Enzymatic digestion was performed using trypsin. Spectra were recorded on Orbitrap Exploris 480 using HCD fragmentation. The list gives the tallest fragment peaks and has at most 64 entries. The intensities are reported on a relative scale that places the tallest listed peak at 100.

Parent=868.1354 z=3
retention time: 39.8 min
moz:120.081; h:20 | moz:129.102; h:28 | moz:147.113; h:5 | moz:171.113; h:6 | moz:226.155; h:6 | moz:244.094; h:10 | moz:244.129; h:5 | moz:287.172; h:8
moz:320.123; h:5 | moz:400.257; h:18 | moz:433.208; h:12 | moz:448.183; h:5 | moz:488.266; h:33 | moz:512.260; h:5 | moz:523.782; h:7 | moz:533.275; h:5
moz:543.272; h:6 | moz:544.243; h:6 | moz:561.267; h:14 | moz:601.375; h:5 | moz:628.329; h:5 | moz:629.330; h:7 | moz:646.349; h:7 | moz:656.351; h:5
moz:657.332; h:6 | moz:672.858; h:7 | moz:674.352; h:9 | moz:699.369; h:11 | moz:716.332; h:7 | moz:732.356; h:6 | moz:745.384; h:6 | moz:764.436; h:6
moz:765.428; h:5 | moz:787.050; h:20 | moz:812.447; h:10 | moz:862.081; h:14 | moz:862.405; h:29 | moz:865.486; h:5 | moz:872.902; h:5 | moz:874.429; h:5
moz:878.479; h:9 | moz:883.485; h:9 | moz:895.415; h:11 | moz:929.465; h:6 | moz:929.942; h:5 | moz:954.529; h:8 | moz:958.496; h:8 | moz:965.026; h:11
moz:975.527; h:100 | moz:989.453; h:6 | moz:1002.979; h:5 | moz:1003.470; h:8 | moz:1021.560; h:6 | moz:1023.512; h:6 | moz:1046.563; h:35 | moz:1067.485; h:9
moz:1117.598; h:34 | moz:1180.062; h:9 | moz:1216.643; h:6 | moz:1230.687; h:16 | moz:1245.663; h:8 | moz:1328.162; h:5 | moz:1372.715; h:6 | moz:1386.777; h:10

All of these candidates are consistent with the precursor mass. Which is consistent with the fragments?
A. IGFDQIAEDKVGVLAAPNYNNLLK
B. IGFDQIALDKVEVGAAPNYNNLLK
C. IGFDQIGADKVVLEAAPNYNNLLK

The answer is A. Matched b and y ion counts: 21 for A, 17 for B and 16 for C.

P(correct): 99%
Peak annotations: imm. F at 120.08, y1-H2O at 129.10, y1 at 147.11, b2 at 171.11, DQ internal at 244.09, DK internal at 244.13, GFD internal at 320.12, b4 at 433.21, GFDQ internal at 448.18, y8²⁺ at 488.27, y9²⁺ at 523.78, a5 at 533.28, b5-NH3 at 544.24, b5 at 561.27, y5 at 601.38, b12-H2O²⁺ at 628.33, b6-H2O at 656.35, b6-NH3 at 657.33, b6 at 674.35, PNYNNL internal at 716.33, b7 at 745.38, y6 at 764.44, b8 at 874.43, y7 at 878.48, y8-NH3 at 958.50, y18²⁺ at 965.03, y8 at 975.53, b9 at 989.45, y19²⁺ at 1021.56, y9 at 1046.56, y10 at 1117.60, y11 at 1230.69, b13 at 1372.72, y13 at 1386.78